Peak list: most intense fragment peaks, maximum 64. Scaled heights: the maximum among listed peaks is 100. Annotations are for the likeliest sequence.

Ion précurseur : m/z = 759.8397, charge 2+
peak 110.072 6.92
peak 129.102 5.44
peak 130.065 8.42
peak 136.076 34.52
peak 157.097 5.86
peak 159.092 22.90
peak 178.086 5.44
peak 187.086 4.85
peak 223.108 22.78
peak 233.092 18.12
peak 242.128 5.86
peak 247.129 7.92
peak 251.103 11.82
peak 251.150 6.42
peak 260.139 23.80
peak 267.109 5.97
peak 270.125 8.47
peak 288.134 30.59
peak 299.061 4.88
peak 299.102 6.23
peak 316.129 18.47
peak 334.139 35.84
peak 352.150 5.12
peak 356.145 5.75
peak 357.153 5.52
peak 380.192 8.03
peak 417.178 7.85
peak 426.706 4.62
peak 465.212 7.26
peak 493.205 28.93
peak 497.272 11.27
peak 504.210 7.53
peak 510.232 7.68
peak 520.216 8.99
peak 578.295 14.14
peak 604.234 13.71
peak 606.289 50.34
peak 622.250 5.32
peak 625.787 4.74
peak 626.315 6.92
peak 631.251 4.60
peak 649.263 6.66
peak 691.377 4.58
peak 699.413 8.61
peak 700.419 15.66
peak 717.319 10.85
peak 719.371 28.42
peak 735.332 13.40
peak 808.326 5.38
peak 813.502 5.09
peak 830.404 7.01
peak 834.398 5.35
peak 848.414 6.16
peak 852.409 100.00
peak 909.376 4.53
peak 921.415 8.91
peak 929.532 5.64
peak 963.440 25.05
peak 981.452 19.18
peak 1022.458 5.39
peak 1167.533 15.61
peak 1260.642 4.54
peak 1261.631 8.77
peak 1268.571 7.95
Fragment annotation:
y(2) 247.13
y(4) 497.27
y(5) 626.32
y(7) 852.41
y(7)++ 426.71
y(8) 981.45
y(9) 1167.53
y(10) 1268.57
b(2) 251.10
b(3) 352.15
y(7)-H2O 834.40
y(8)-H2O 963.44
y(10)-H2O++ 625.79
b(2)-H2O 233.09
b(3)-H2O 334.14
b(4)-H2O 520.22
b(5)-H2O 649.26
a(2) 223.11
internal-HI 251.15
internal-TW-CO 260.14
internal-EH 267.11
internal-TW-H2O 270.13
internal-TW 288.13
internal-WE 316.13
internal-EPE 356.15
internal-EHI 380.19
internal-TWE 417.18
internal-PEEH 493.21
internal-STWE 504.21
internal-PEEHI 606.29
internal-PEEHIL 719.37
immonium H 110.07
immonium Y 136.08
immonium W 159.09
Peptide call: YSTWEPEEHILD, high, 99%
Mods: none
Precursor error: -1.7 ppm
Explained intensity: 74%
Backbone bonds with an ion: 7 of 11
Protein: Chromobox protein homolog 7 (CBX7, O95931)
Protein positions: 39-50
Species: Homo sapiens
Stretches of unproven order: Y1-S2, P6-E7, H9-I10, L11-D12

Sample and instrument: The sample was taken from Homo sapiens. The fragmentation method was HCD.